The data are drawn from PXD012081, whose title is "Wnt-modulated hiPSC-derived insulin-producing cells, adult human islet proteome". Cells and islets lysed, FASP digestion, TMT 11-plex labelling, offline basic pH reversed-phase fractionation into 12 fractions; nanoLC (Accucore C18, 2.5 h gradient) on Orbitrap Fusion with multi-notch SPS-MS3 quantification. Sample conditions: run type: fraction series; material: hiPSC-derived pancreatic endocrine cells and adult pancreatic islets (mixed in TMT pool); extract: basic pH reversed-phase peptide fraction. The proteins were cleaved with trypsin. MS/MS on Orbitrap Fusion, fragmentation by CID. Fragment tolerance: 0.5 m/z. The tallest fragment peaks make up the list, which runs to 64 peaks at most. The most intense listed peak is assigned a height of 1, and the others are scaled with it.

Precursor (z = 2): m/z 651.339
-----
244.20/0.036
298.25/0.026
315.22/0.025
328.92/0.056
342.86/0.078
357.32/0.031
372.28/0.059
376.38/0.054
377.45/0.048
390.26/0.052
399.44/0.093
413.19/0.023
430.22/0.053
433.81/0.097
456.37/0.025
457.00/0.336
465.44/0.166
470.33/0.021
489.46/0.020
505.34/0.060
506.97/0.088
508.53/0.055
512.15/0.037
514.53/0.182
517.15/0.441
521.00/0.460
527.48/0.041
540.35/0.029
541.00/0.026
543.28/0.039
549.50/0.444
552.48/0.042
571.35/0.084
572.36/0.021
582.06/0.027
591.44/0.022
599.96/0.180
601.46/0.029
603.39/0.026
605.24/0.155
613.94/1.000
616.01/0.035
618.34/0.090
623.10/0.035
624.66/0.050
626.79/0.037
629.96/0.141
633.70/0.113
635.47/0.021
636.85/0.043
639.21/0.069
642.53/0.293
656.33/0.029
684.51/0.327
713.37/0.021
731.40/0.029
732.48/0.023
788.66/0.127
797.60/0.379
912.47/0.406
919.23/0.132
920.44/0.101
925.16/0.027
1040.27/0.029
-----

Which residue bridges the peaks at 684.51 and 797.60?
The separation is 113.09, consistent with leucine or isoleucine (L/I) at residue mass 113.08.

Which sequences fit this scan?
[TMT6plex]-FHGILDQGEG
Chance of being right: 99%

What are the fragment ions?
y3-H2O at 244.20, y4-H2O at 372.28, y4 at 390.26, b5++ at 399.44, b6++ at 457.00, y5 at 505.34, b2 at 514.53, b7++ at 521.00, a3 at 543.28, b8++ at 549.50, b3 at 571.35, b3 iso1 at 572.36, b9++ at 613.94, y6 at 618.34, precursor-H2O++ at 642.53, b4 at 684.51, y7-H2O at 713.37, y7 at 731.40, y8 at 788.66, b5 at 797.60, b6 at 912.47

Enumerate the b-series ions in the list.
b2, b3, b4, b5, b6, b7, b8 and b9.

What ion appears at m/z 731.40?
At m/z 731.40 the ion is y7, which denotes the last 7 residues (ILDQGEG), charge 1+.

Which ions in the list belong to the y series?
y4, y5, y6, y7 and y8.

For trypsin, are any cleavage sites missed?
None.